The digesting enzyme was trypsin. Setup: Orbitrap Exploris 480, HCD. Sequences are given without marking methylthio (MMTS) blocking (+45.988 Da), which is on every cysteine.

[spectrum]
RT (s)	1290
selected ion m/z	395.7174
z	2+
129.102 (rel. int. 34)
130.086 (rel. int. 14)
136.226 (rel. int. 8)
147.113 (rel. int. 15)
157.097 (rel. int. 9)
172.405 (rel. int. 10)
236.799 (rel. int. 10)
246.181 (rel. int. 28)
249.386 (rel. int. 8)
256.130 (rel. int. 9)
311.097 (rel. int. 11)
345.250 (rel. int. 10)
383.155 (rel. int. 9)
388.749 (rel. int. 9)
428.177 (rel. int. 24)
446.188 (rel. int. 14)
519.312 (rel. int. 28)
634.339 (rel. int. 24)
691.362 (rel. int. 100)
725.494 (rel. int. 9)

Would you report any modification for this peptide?
None.

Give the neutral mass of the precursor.
Neutral mass = 2 × (m/z − 1.00728) = 789.420 Da.

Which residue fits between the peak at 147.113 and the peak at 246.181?
For a gap of 99.068, the match is valine (V), with residue mass 99.068.

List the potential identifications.
VGDSSVVK
Certainty: 99%
Also possible: -

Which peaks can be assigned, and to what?
129.102: a2 | 130.086: y1-NH3 | 147.113: y1 | 157.097: b2 | 246.181: y2 | 345.250: y3 | 428.177: b5-H2O | 446.188: b5 | 519.312: y5 | 634.339: y6 | 691.362: y7

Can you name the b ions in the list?
b2 and b5.

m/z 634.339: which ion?
m/z 634.339 is y6: the last 6 residues (DSSVVK), charge 1+.

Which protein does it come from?
Pyruvate kinase (AXG93_3016s1250, A0A176WDE5), residues 585 to 592 (other genes whose proteins hold it: 1).